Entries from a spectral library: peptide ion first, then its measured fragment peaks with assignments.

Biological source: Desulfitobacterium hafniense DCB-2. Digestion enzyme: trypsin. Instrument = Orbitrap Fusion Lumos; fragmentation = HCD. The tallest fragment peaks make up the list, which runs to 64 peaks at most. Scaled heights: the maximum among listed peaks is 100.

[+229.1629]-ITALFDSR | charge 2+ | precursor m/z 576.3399
112.088 → 2 "R-NH3 immonium"
115.088 → 2
116.072 → 3
120.082 → 9 "F immonium"
157.135 → 1
158.094 → 9 "y1-NH3"
173.094 → 2 "int TA"
173.151 → 1
175.121 → 15 "y1"
176.161 → 1
178.252 → 2
186.155 → 1
188.161 → 3
202.120 → 2
203.068 → 1 "int DS"
203.105 → 2
227.116 → 2
230.172 → 37 "whole tag"
232.143 → 2
233.167 → 1
244.143 → 3 "y2-H2O"
245.127 → 11 "y2-NH3"
262.153 → 100 "y2"
263.105 → 2 "int FD"
268.168 → 1 "int TAL-H2O"
286.179 → 3 "int TAL"
315.263 → 13 "a1"
342.144 → 1
343.258 → 13 "b1"
360.155 → 3 "y3-NH3"
376.190 → 2 "int LFD"
376.280 → 6
377.181 → 1 "y3"
400.280 → 2
416.312 → 1 "a2"
426.296 → 1 "b2-H2O"
430.291 → 2
444.306 → 12 "b2"
471.318 → 2
487.349 → 4 "a3"
497.334 → 3 "b3-H2O"
507.225 → 2 "y4-NH3"
515.344 → 23 "b3"
524.251 → 1 "y4"
567.335 → 2 "prec-H2O²⁺"
600.434 → 3 "a4"
620.309 → 1 "y5-NH3"
628.429 → 23 "b4"
637.336 → 2 "y5"
708.374 → 4 "y6"
747.504 → 2 "a5"
765.396 → 1
775.498 → 6 "b5"
809.422 → 11 "y7"
818.541 → 2
846.500 → 1
890.526 → 30 "b6"
922.507 → 5
976.523 → 2
979.530 → 2
993.544 → 13
994.544 → 17
996.554 → 9
997.552 → 9
Estimated confidence: almost certain

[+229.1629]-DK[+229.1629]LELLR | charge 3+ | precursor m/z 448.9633
112.088 → 6 "R-NH3 immonium"
116.072 → 9
120.082 → 9
136.077 → 16
158.094 → 16 "y1-NH3"
165.056 → 7
175.121 → 82 "y1"
178.255 → 8
182.083 → 21
193.099 → 12
230.172 → 45 "whole tag"
239.105 → 10
271.179 → 10 "y2-NH3"
273.215 → 7
288.206 → 6 "y2"
303.161 → 7
337.737 → 7
343.258 → 7
345.201 → 13 "b1"
351.735 → 12 "b2²⁺"
376.279 → 13
390.205 → 6
394.279 → 13
401.291 → 18 "y3"
408.277 → 19 "b3²⁺"
447.227 → 24
458.286 → 7
458.802 → 29
464.820 → 6
472.799 → 100 "b4²⁺"
475.222 → 5
493.232 → 41
500.844 → 21 "y6²⁺"
515.344 → 19
529.342 → 27 "b5²⁺"
530.334 → 8 "y4"
532.316 → 26
558.357 → 14
560.312 → 34
585.366 → 7
585.866 → 9
586.346 → 23
586.384 → 6
587.369 → 5
593.877 → 39
594.377 → 79
595.881 → 45
600.397 → 5 "int K[+229.1629]LE"
643.418 → 7 "y5"
657.420 → 10
659.380 → 7
685.415 → 14
786.464 → 7
787.462 → 9
789.471 → 6
790.470 → 6
842.551 → 6
843.552 → 9
846.558 → 5
900.548 → 5
1028.616 → 19
1030.616 → 20
1034.637 → 15
1036.630 → 13
Estimated confidence: almost certain

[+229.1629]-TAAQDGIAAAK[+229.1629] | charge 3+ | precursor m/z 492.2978
101.072 → 3 "Q immonium"
115.088 → 8 "int AA-CO"
133.062 → 1
143.083 → 6 "int AA"
143.119 → 4
172.073 → 1
173.057 → 2 "int DG"
173.151 → 2
175.121 → 3
178.250 → 2
185.130 → 1 "int IA"
199.073 → 2
227.068 → 4
230.172 → 15 "whole tag"
230.179 → 3
237.152 → 2
240.136 → 3
244.095 → 4 "int QD"
283.106 → 2
284.091 → 3
298.106 → 3
301.183 → 6
315.133 → 1 "int AQD"
331.222 → 5 "b1"
344.688 → 2
350.184 → 2
351.170 → 1
356.253 → 2
358.697 → 7
371.712 → 2
374.265 → 2 "a2"
376.281 → 30 "y1"
387.208 → 4
402.260 → 22 "b2"
412.234 → 1
420.747 → 2
426.295 → 1
428.239 → 18
434.265 → 1
445.303 → 4 "a3"
447.319 → 53 "y2"
473.298 → 37 "b3"
490.325 → 8
504.339 → 1
518.357 → 43 "y3"
522.790 → 3
546.329 → 1
573.364 → 3 "a4"
589.394 → 45 "y4"
601.358 → 16 "b4"
618.385 → 3
638.323 → 3
674.363 → 2
688.369 → 2
716.386 → 30 "b5"
745.411 → 2 "a6"
752.367 → 2
755.396 → 2 "b6-H2O"
756.384 → 2 "b6-NH3"
772.407 → 1
773.408 → 100 "b6"
840.488 → 2
858.498 → 6 "a7"
886.493 → 6 "b7"
Estimated confidence: almost certain

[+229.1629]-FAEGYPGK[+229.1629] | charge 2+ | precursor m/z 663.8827
110.072 → 5
116.072 → 3
120.082 → 8 "F immonium"
136.077 → 6 "Y immonium"
158.094 → 3
173.151 → 6
175.120 → 13
175.158 → 3
176.161 → 7
178.254 → 13
186.155 → 8
188.161 → 11
230.163 → 3
230.172 → 100 "whole tag"
230.179 → 5
273.215 → 3
285.215 → 3
288.205 → 18
301.246 → 7
313.211 → 4
329.241 → 7
344.216 → 7
349.246 → 4 "a1"
376.279 → 21 "y1"
377.242 → 6 "b1"
406.269 → 10
430.254 → 3
433.301 → 5 "y2"
448.280 → 6 "b2"
448.316 → 5
476.311 → 3
489.364 → 7
503.272 → 7
530.355 → 24 "y3"
543.339 → 4
572.330 → 5
573.333 → 6
574.331 → 7
577.323 → 5 "b3"
596.366 → 5
605.354 → 4
618.408 → 3
631.886 → 32
634.346 → 10 "b4"
645.359 → 3
654.887 → 3
657.420 → 6
687.421 → 3
743.457 → 6
750.442 → 3 "y5"
769.414 → 10 "a5"
774.405 → 8
797.410 → 8 "b5"
887.492 → 4
934.536 → 3
1033.598 → 4
1039.508 → 6
1097.599 → 4
1104.636 → 10
1105.635 → 11
1107.645 → 11
1168.641 → 9
1171.644 → 7
1172.639 → 8
Estimated confidence: almost certain

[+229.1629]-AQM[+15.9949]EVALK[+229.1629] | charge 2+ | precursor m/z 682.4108
173.151 → 3
175.158 → 2
176.161 → 3
186.155 → 4
188.161 → 7
212.105 → 2
230.172 → 72 "whole tag"
230.179 → 3
273.215 → 24 "a1"
301.210 → 34 "b1"
301.247 → 2
312.158 → 2
318.237 → 4
341.149 → 3
344.253 → 8
376.280 → 34 "y1"
401.275 → 19 "a2"
429.270 → 27 "b2"
484.313 → 4
489.365 → 21 "y2"
501.329 → 3
512.309 → 11 "b3-CH4SO"
560.403 → 29 "y3"
587.341 → 7
607.393 → 22
607.887 → 20
613.357 → 11
614.390 → 6
615.407 → 2
628.429 → 2
641.352 → 40 "b4-CH4SO"
641.900 → 3
650.412 → 100 "prec-CH4SO²⁺"
659.472 → 15 "y4"
674.900 → 6
686.411 → 2
705.351 → 5 "b4"
712.427 → 10
728.495 → 2
740.422 → 29 "b5-CH4SO"
770.505 → 4 "y5-H2O"
783.464 → 3
788.516 → 11 "y5"
804.421 → 3 "b5"
811.460 → 30 "b6-CH4SO"
845.539 → 2
871.554 → 14 "y6-CH4SO"
875.458 → 3 "b6"
896.550 → 2
914.561 → 3
924.545 → 12 "b7-CH4SO"
942.556 → 3
982.588 → 4
999.614 → 8 "y7-CH4SO"
1055.654 → 2
1056.647 → 4
1059.654 → 2
1070.652 → 10
1124.670 → 3
1141.691 → 19
1142.689 → 26
1144.698 → 13
1145.697 → 16
1206.686 → 2
Estimated confidence: almost certain

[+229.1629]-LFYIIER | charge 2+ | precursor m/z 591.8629
112.088 → 5 "R-NH3 immonium"
115.088 → 3
116.072 → 9
120.082 → 14 "F immonium"
136.077 → 19 "Y immonium"
154.063 → 4
158.094 → 14 "y1-NH3"
172.073 → 3
175.121 → 81 "y1"
176.161 → 4
178.253 → 9
186.155 → 4
188.161 → 7
199.182 → 3
215.141 → 5 "int IE-CO"
226.121 → 4
230.172 → 78 "whole tag"
243.136 → 8 "int IE"
249.162 → 6 "int YI-CO"
252.100 → 3
261.162 → 7
269.127 → 12
277.157 → 7 "int YI"
283.147 → 13 "int FY-CO"
287.138 → 12 "y2-NH3"
304.165 → 7 "y2"
311.142 → 24 "int FY"
315.263 → 21 "a1"
332.200 → 5
343.258 → 35 "b1"
351.210 → 3
376.279 → 9
379.205 → 5
382.212 → 3
400.223 → 7 "y3-NH3"
417.250 → 5 "y3"
424.227 → 16 "int FYI"
445.266 → 3
462.332 → 8 "a2"
467.270 → 4
471.277 → 3
490.328 → 53 "b2"
492.291 → 3
505.302 → 6
530.335 → 9 "y4"
580.354 → 4
600.397 → 4
625.397 → 17 "a3"
653.392 → 100 "b3"
693.399 → 14 "y5"
715.442 → 3
738.482 → 14 "a4"
766.477 → 60 "b4"
840.468 → 34 "y6"
851.568 → 3 "a5"
879.562 → 16 "b5"
953.553 → 17
1007.564 → 8
1008.602 → 5 "b6"
1010.574 → 3
1024.591 → 48
1025.591 → 55
1027.601 → 32
1028.599 → 35
Estimated confidence: almost certain